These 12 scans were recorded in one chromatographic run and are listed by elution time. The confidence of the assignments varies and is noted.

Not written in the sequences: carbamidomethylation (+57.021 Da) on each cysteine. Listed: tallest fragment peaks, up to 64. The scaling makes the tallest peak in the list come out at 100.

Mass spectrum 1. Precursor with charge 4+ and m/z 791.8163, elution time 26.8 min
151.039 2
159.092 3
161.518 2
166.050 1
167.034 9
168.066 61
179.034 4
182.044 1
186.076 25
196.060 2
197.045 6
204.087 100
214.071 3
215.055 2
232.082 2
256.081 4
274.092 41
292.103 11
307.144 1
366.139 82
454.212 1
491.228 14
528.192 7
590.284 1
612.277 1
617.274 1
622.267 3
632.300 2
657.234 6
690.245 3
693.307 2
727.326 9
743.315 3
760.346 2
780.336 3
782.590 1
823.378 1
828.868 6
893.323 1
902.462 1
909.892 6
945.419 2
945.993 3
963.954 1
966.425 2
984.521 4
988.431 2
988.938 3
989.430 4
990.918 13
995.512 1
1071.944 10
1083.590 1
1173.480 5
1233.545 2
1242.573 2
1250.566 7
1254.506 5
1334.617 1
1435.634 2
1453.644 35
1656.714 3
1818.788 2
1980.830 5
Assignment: LGN(HexNAc4Hex5NeuAc1)WSAMPSCK (90%)
Precursor neutral mass: 3163.236 Da | Residues the ladder does not order: L1-N3, P8-S9, C10-K11
Peak identities:
ion	m/z
imm W	159.092
oxonium HexNAc-2H2O	168.066
oxonium HexNAc-H2O	186.076
oxonium HexNAc	204.087
oxonium NeuAc-H2O	274.092
oxonium NeuAc	292.103
y2	307.144
oxonium HexHexNAc	366.139
b4-NH3	454.212
y4	491.228
oxonium Hex2HexNAc	528.192
b6-NH3	612.277
y5	622.267
oxonium HexHexNAcNeuAc	657.234
y6	693.307
Y1++	727.326
b7-NH3	743.315
b7	760.346
y7	780.336
Y2++	828.868
Y3++	909.892
y8	966.425
Y4++	990.918
Y5++	1071.944
Y0	1250.566
Y1	1453.644
Y2	1656.714
Y3	1818.788
Y4	1980.830

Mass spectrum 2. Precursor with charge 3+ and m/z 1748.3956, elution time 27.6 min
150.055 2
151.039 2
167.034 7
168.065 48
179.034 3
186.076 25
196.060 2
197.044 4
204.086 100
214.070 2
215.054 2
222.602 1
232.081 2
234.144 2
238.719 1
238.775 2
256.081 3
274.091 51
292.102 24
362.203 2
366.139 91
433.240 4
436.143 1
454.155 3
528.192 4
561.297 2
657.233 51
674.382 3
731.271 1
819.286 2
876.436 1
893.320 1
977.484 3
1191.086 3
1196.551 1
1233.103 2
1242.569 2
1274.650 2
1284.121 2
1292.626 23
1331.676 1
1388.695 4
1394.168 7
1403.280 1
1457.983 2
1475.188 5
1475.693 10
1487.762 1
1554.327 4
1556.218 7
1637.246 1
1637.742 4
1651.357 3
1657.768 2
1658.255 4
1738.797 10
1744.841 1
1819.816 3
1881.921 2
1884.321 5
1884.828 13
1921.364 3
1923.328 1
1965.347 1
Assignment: NN(HexNAc5Hex6NeuAc3)ATVHEQVGGPSLTSDLQAQSK as its M+1 isotope (90%)
Precursor neutral mass: 5242.165 Da (M+1 peak) | Residues the ladder does not order: N1-V5, H6-Q8, P12-L14, S16-D17, S22-K23
Peak identities:
ion	m/z
oxonium HexNAc-2H2O	168.065
oxonium HexNAc-H2O	186.076
oxonium HexNAc	204.086
y2	234.144
oxonium NeuAc-H2O	274.091
oxonium NeuAc	292.102
y3	362.203
oxonium HexHexNAc	366.139
y4	433.240
oxonium Hex2HexNAc	528.192
y5	561.297
oxonium HexHexNAcNeuAc	657.233
y6	674.382
y8	876.436
y9	977.484
Y0++	1191.086
y12	1274.650
Y1++	1292.626
y13	1331.676
y14	1388.695
Y2++	1394.168
Y3++	1475.188
Y3++ M+1	1475.693
y15	1487.762
Y4++	1556.218
Y5++	1637.246
Y5++ M+1	1637.742
y18	1881.921

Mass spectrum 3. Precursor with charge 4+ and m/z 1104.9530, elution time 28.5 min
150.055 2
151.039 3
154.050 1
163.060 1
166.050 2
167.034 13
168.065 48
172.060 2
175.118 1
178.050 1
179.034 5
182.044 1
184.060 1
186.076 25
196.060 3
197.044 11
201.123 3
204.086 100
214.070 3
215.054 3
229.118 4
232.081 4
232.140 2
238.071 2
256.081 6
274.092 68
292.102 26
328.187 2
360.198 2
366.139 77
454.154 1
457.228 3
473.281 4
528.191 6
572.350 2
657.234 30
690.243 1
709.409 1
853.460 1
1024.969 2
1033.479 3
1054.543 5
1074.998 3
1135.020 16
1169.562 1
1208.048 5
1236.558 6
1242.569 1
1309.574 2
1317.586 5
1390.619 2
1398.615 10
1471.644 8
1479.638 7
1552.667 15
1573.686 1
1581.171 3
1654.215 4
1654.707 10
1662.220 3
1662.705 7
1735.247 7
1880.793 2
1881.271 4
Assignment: DIVEYYNDSNGSHVLQGR and an N-glycan of composition HexNAc4Hex5Fuc1NeuAc2 (+2350.830 Da), position not fixed by the fragments (90%)
Precursor neutral mass: 4415.783 Da
Peak identities:
ion	m/z
oxonium HexNAc-2H2O	168.065
y1	175.118
oxonium HexNAc-H2O	186.076
a2	201.123
oxonium HexNAc	204.086
b2	229.118
y2	232.140
oxonium NeuAc-H2O	274.092
oxonium NeuAc	292.102
b3	328.187
y3	360.198
oxonium HexHexNAc	366.139
b4	457.228
y4	473.281
oxonium Hex2HexNAc	528.191
y5	572.350
oxonium HexHexNAcNeuAc	657.234
y6	709.409
y8	853.460
Y0++	1033.479
y10	1054.543
Y1++	1135.020
y11	1169.562
Y1+Fuc++	1208.048
Y2++	1236.558
Y3++	1317.586
Y4++	1398.615
Y5++	1479.638

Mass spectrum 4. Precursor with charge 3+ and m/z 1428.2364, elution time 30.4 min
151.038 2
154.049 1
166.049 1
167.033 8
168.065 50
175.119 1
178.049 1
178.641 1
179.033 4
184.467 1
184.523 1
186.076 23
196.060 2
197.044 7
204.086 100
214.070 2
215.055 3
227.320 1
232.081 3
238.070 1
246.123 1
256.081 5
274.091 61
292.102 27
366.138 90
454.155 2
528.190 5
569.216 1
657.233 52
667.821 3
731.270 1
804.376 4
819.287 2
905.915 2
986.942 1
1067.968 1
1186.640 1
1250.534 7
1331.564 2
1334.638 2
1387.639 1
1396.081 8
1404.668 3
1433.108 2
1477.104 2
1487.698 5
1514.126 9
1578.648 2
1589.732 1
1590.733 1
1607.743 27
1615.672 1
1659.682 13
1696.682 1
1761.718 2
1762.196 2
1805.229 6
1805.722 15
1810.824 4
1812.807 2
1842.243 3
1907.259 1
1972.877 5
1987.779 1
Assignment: unassigned
Precursor neutral mass: 4281.687 Da

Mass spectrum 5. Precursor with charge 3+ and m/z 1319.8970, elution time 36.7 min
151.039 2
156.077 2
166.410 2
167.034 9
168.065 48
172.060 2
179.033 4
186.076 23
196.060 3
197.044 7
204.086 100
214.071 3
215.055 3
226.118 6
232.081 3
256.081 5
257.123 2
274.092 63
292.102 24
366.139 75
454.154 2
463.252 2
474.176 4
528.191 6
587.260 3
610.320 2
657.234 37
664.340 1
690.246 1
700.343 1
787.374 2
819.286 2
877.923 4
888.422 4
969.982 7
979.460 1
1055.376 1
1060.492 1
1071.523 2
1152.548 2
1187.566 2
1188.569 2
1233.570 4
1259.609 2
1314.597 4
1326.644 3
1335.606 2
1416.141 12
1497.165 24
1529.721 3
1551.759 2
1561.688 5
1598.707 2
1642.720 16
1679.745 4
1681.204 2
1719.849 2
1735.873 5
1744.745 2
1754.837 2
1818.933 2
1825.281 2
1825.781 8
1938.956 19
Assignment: ALPQPQNVTSLLGCTH, glycosylated (about 2222 Da of glycan, composition uncertain) (90%)
Precursor neutral mass: 3956.669 Da
Peak identities:
ion	m/z
y1	156.077
oxonium HexNAc-2H2O	168.065
oxonium HexNAc-H2O	186.076
oxonium HexNAc	204.086
internal PQ	226.118
y2	257.123
oxonium NeuAc-H2O	274.092
oxonium NeuAc	292.102
oxonium HexHexNAc	366.139
y4	474.176
oxonium Hex2HexNAc	528.191
y5	587.260
oxonium HexHexNAcNeuAc	657.234
internal PQPQNV	664.340
y6	700.343
y7	787.374
y8	888.422
Y1++	969.982
Y2++	1071.523
Y3++	1152.548
Y4++	1233.570
Y5++	1314.597
y12	1326.644
y14	1551.759
Y0	1735.873
Y1	1938.956

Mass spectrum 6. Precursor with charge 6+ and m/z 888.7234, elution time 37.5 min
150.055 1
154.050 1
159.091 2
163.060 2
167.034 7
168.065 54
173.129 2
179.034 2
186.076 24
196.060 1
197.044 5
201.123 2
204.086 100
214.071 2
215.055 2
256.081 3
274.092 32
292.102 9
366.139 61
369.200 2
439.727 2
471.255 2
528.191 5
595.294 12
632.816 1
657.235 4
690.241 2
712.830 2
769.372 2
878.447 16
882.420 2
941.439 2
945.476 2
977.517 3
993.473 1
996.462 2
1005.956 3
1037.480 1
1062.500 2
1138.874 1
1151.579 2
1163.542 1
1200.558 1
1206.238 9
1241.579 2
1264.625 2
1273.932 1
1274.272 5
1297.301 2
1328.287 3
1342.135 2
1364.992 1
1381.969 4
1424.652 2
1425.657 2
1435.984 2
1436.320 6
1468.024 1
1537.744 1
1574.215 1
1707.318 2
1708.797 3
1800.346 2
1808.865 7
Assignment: SLGNVNFTVSAEALESQELCGTEVPSVPEHGR with an N-glycan of about 1914 Da, composition not settled (90%)
Precursor neutral mass: 5326.297 Da
Peak identities:
ion	m/z
oxonium HexNAc-2H2O	168.065
a2	173.129
oxonium HexNAc-H2O	186.076
b2	201.123
oxonium HexNAc	204.086
oxonium NeuAc-H2O	274.092
oxonium NeuAc	292.102
oxonium HexHexNAc	366.139
y3	369.200
y8++	439.727
b5	471.255
oxonium Hex2HexNAc	528.191
y5	595.294
y12++	632.816
oxonium HexHexNAcNeuAc	657.235
y13++	712.830
y14++	769.372
y8	878.447
y17++	941.439
y9	977.517
y18++	1005.956
y19++	1062.500
Y1+++	1206.238
y23++	1241.579
y12	1264.625
Y2+++	1273.932
Y2+++ M+1	1274.272
Y4+++	1381.969
y13	1424.652
y13 M+1	1425.657
Y5+++	1435.984
Y5+++ M+1	1436.320
y14	1537.744
Y0++	1707.318
Y1++	1808.865

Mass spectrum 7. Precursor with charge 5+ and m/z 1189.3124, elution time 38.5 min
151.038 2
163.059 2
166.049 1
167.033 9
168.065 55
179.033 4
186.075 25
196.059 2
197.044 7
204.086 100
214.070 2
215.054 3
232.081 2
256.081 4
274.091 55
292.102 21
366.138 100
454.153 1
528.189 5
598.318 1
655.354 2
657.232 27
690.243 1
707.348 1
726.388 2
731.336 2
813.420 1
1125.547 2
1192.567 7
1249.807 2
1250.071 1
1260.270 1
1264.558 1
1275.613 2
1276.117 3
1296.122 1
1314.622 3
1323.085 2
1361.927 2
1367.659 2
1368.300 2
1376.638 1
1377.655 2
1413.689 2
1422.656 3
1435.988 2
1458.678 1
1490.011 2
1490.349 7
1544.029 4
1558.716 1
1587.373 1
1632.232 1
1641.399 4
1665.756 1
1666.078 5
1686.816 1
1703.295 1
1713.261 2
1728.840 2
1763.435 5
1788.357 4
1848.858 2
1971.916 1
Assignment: unidentified
Precursor neutral mass: 5941.526 Da

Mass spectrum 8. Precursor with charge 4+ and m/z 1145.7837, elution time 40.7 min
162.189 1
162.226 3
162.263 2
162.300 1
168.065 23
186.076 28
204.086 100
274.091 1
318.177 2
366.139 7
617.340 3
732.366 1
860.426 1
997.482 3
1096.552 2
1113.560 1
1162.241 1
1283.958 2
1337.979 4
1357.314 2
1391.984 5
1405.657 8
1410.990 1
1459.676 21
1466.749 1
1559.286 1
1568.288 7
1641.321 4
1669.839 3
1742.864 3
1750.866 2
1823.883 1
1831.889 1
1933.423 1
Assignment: EEQFN(HexNAc5Hex3Fuc1)STFRVVSVLTVVHQDWLNGK (90%)
Precursor neutral mass: 4579.106 Da | Residues the ladder does not order: E1-V16, W21-L22, N23-K25
Peak identities:
ion	m/z
oxonium HexNAc-2H2O	168.065
oxonium HexNAc-H2O	186.076
oxonium HexNAc	204.086
y3	318.177
oxonium HexHexNAc	366.139
y5	617.340
y6	732.366
y7	860.426
y8	997.482
y9	1096.552
Y2+++	1113.560
Y2+Fuc+++	1162.241
Y0++	1466.749
Y1++	1568.288
Y1+Fuc++	1641.321
Y2++	1669.839
Y2+Fuc++	1742.864
Y3++	1750.866
Y4++	1831.889

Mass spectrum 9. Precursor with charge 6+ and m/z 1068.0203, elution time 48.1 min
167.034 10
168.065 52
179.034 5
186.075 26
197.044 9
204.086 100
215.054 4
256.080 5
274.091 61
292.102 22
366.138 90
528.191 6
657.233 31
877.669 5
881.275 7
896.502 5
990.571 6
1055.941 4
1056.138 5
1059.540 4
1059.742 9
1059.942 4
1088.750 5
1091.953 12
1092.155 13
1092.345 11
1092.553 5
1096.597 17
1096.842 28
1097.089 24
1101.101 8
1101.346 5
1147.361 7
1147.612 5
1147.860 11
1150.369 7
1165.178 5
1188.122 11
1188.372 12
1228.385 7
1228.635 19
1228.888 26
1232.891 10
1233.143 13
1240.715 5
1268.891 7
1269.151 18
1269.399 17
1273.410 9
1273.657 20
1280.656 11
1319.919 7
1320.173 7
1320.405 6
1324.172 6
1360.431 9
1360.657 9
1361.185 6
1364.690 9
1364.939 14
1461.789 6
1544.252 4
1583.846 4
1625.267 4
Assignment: no peptide assigned
Precursor neutral mass: 6402.078 Da

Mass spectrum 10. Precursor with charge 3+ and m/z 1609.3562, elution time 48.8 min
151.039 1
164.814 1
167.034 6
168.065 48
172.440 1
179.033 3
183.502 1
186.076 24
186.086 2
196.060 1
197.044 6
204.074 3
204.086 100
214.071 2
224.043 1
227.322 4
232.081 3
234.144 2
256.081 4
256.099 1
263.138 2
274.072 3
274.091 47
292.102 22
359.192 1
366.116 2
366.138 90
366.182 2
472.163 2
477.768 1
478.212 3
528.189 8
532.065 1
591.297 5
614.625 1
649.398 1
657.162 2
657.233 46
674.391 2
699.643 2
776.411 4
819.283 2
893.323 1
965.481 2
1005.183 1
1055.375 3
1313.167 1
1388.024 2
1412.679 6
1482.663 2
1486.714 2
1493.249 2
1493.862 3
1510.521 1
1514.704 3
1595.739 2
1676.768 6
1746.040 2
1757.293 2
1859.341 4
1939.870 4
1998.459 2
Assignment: VYLQGLIDCYLFGN(HexNAc4Hex5NeuAc2)SSTVLEDSK (90%)
Precursor neutral mass: 4825.047 Da | Residues the ladder does not order: V1-Y2, L3-L6, I7-N14, S15-V18, E20-D21, S22-K23
Peak identities:
ion	m/z
oxonium HexNAc-2H2O	168.065
oxonium HexNAc-H2O	186.076
internal QG	186.086
oxonium HexNAc	204.086
y2	234.144
b2	263.138
oxonium NeuAc-H2O	274.091
oxonium NeuAc	292.102
oxonium HexHexNAc	366.138
y4	478.212
oxonium Hex2HexNAc	528.189
y5	591.297
oxonium HexHexNAcNeuAc	657.233
b6	674.391
y9	965.481
Y1++	1412.679
Y5++	1757.293

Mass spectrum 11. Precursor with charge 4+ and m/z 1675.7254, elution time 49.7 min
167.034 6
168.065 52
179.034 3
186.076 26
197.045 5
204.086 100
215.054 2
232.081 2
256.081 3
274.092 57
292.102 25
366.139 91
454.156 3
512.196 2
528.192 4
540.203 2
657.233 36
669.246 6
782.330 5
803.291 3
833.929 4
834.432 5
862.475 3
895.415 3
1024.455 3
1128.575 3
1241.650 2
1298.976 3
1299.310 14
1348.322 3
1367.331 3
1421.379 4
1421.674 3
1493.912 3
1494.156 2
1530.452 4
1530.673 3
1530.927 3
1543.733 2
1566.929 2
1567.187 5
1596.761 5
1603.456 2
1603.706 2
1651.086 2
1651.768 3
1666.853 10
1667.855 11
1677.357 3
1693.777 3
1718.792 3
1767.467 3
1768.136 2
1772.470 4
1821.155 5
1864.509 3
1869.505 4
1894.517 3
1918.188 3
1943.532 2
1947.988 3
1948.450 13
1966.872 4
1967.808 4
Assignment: not identified
Precursor neutral mass: 6698.872 Da

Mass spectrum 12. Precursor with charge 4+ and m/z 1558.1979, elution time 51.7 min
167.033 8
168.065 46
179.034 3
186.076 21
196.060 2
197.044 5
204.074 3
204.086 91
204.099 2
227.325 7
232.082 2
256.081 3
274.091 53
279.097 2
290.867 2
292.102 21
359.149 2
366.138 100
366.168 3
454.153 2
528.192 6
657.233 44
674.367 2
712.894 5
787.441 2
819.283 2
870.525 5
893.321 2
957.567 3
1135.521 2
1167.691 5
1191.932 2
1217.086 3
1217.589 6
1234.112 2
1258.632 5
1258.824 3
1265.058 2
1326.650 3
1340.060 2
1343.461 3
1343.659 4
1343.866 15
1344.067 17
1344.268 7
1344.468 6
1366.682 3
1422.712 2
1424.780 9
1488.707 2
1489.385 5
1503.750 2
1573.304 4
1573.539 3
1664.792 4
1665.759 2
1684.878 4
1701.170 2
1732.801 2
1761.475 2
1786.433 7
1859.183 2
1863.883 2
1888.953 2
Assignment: LYHFLLGAWSLN(HexNAc5Hex6NeuAc3)ATELDPCPLSPELLGLTK (90%)
Precursor neutral mass: 6228.762 Da | Residues the ladder does not order: L1-L5, G7-D17, P18-C19, P20-L21, P23-K30
Peak identities:
ion	m/z
oxonium HexNAc-2H2O	168.065
oxonium HexNAc-H2O	186.076
oxonium HexNAc	204.086
oxonium NeuAc-H2O	274.091
oxonium NeuAc	292.102
oxonium HexHexNAc	366.138
oxonium Hex2HexNAc	528.192
oxonium HexHexNAcNeuAc	657.233
b5	674.367
y13++	712.894
b6	787.441
y8	870.525
y9	957.567
y11	1167.691
y13	1424.780
Y0++	1684.878
Y1++	1786.433

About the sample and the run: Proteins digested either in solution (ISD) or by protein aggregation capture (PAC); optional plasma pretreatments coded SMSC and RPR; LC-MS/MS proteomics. Sample details: material: plasma. Proteins were digested with trypsin. Precursors were fragmented using HCD.